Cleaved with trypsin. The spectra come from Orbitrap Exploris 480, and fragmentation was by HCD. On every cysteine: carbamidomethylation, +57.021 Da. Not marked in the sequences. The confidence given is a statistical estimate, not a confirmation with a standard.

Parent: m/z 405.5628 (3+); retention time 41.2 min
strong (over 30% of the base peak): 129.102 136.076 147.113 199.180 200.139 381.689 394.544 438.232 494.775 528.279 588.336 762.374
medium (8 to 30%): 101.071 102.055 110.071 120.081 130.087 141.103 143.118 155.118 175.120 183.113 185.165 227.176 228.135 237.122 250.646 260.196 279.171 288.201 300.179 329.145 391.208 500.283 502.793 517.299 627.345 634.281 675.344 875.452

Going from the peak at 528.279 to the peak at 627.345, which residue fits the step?
The spacing comes out at 99.066. That corresponds to valine (V), residue mass 99.068.

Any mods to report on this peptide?
Negative.

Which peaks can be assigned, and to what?
101.071 imm(Q) | 102.055 imm(E) | 129.102 y1-H2O | 130.087 y1-NH3 | 147.113 y1 | 260.196 y2 | 500.283 a4 | 517.299 y4 | 528.279 b4 | 588.336 y5 | 627.345 b5

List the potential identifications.
LREEVAEQIK
Match probability: 0.99
Alternatives: none in contention

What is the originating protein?
Formate acetyltransferase (BT_4738, Q89YJ3, Bacteroides thetaiotaomicron), residues 207 to 216; the same sequence is also encoded elsewhere (other genes: 4).

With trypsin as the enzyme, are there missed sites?
1 missed: after R2.